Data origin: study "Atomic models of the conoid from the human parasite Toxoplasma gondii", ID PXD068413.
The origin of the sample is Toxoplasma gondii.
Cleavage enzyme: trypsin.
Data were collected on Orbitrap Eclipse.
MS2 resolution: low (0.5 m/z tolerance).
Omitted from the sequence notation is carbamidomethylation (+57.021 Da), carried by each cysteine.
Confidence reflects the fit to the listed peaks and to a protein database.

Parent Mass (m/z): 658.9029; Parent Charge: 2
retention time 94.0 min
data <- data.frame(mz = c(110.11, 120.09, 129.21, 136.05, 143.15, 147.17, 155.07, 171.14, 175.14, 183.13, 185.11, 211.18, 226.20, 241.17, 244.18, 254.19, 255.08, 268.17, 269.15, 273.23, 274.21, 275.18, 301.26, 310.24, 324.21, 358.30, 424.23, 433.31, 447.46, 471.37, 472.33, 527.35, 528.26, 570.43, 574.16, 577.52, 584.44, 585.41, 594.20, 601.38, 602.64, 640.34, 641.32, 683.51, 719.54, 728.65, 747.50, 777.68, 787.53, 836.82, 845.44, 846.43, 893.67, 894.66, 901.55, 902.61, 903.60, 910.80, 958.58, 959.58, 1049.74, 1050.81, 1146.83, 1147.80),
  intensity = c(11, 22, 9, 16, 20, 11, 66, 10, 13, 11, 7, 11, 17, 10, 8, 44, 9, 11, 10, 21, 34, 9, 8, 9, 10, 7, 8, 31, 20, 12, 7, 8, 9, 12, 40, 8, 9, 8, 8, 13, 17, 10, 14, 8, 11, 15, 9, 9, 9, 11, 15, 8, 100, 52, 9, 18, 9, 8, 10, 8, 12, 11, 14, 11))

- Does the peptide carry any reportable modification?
  No, there is none to report.

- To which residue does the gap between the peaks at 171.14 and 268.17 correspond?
  Observed difference: 97.03. Matching residue: proline (P). Residue mass: 97.05.

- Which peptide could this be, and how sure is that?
  AVPGVPLIFLYK (prob. 0.99)

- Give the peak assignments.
  893.67 [y(7)], 574.16 [y(10)++], 120.09 [immonium F], 447.46 [y(7)++], 143.15 [a(2)], 136.05 [immonium Y], 1146.83 [y(10)], 1049.74 [y(9)], 570.43 [y(4)], 147.17 [y(1)], 1147.80 [y(10) iso1], 268.17 [b(3)], 719.54 [a(8)], 171.14 [b(2)], 747.50 [b(8)], 310.24 [y(2)], 129.21 [y(1)-H2O], 424.23 [b(5)], 683.51 [y(5)]

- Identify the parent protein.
  U3 snoRNP, related protein (TGME49_292190, S8F3R9), residues 378 to 389.

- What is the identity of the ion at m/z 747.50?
  m/z 747.50 is assigned as b(8), that is, the first 8 residues (AVPGVPLI), charge 1+.